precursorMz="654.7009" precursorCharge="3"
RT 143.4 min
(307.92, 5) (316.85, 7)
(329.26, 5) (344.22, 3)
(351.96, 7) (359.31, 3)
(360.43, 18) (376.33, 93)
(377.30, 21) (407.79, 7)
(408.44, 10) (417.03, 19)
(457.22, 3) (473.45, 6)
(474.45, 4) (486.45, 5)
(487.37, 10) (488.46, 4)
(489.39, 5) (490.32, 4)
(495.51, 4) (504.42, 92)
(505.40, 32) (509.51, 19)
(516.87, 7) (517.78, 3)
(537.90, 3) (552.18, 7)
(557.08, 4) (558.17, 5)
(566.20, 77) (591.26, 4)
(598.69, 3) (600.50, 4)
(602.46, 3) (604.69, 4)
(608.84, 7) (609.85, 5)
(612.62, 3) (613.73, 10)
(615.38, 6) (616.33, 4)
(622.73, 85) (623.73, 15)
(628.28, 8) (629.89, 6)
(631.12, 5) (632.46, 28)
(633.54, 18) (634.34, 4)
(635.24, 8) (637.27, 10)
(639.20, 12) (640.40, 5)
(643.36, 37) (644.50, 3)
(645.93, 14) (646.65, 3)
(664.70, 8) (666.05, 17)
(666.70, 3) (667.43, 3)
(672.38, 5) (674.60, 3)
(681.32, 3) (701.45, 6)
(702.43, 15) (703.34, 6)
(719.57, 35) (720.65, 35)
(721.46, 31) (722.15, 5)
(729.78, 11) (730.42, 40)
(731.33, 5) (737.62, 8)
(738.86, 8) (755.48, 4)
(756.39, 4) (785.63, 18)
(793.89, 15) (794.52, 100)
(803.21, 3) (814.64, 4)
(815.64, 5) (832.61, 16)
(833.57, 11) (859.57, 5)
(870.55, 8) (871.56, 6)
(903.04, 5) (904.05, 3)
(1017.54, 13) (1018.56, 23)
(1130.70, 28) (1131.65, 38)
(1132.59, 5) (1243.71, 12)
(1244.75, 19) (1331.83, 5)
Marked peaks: 376.33 is y1; 504.42 is y2; 632.46 is y3; 719.57 is y4; 360.43 is y4 2+; 832.61 is y5; 417.03 is y5 2+; 755.48 is b6; 870.55 is b7; 1017.54 is b8; 509.51 is b8 2+; 1130.70 is b9; 566.20 is b9 2+; 1243.71 is b10; 622.73 is b10 2+; 666.05 is b11 2+; 729.78 is b12 2+; 793.89 is b13 2+; 359.31 is y1-NH3; 486.45 is y2-H2O; 487.37 is y2-NH3; 701.45 is y4-H2O; 702.43 is y4-NH3; 377.30 is y1 isotope; 488.46 is y2-NH3 isotope; 505.40 is y2 isotope; 703.34 is y4-NH3 isotope; 833.57 is y5 isotope
Putative peptide: RLDQELDFILSQQK[TMT6plex] (prob. 99%)
PTMs: a TMT 6/10/11-plex tag on K14 | Explained intensity: 50% | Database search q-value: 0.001 | Species: Homo sapiens | Order not shown by the fragments: R1-L6

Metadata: Material from Homo sapiens was analysed. Recorded for this sample: run type: fraction series; strain: Jurkat; material: cells; health: T-cell acute lymphoblastic leukemia cell line; time: 4 hours; tmt channels: vehicle (DMSO) x3, ALV1 1 µM, ALV2 1 µM; fraction: 11. The protease here was trypsin. Mass spectrometer Orbitrap Fusion Lumos, fragmentation CID. MS2 resolution: low (0.5 m/z tolerance).